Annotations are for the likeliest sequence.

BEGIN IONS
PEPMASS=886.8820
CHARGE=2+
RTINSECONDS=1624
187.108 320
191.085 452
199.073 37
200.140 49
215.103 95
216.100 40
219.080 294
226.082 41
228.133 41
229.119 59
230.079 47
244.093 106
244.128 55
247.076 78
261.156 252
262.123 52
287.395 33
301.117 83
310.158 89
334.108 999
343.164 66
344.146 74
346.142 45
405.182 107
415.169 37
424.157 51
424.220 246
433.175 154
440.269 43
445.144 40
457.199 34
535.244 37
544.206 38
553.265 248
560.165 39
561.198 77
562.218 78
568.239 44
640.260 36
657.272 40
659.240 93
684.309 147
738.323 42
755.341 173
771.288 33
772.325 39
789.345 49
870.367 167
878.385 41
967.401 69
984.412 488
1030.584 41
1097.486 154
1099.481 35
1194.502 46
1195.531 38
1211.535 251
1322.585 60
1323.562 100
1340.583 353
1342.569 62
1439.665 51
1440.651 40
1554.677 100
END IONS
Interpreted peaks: {"261.156": "y2+ +NK", "424.220": "y3+ +Y", "553.265": "y4+ +E", "684.309": "y5+ +M", "755.341": "y6+ +A", "870.367": "y7+ +D", "984.412": "y8+ +N", "1097.486": "y9+ +I", "1211.535": "y10+ +N", "1340.583": "y11+ +E", "1554.677": "y13+ +DV", "219.080": "b2+ +SM", "334.108": "b3+ +D", "433.175": "b4+ +V", "562.218": "b5+ +E", "789.345": "b7+ +NI", "244.128": "y2-NH3+", "1194.502": "y10-NH3+", "1323.562": "y11-NH3+", "415.169": "b4-H2O+", "544.206": "b5-H2O+", "659.240": "b6-NH3+", "772.325": "b7-NH3+", "191.085": "a2+", "405.182": "a4+", "187.108": "int(DV-CO)", "200.140": "int(NI-CO)", "215.103": "int(DV)", "216.100": "int(EN-CO)", "226.082": "int(EN-H2O)", "228.133": "int(NI)", "229.119": "int(VE)", "230.079": "int(ND)", "244.093": "int(EN)", "247.076": "int(MD)", "301.117": "int(NDA)", "343.164": "int(VEN)", "344.146": "int(DVE)", "346.142": "int(MDV)", "424.157": "int(MEY)"}
Possible peptides:
#1 SMDVENINDAMEYNK, 0.99
PTMs: none
Elemental formula: C72H113N19O29S2
Calculated mass: 1771.7393 Da
Share of listed intensity explained: 85%
Bonds covered: 12 of 14
Neutral mass: 1771.749 Da

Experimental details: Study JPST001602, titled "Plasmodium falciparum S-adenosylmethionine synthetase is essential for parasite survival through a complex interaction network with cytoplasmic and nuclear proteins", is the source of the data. Recorded for this sample: organism: Plasmodium falciparum; strain: NF54; extract: streptavidin pull-down of biotinylated proteins; method: nanoLC-MS/MS Orbitrap Exploris 480 DDA positive mode. The sample was digested using trypsin. Fragmentation = HCD.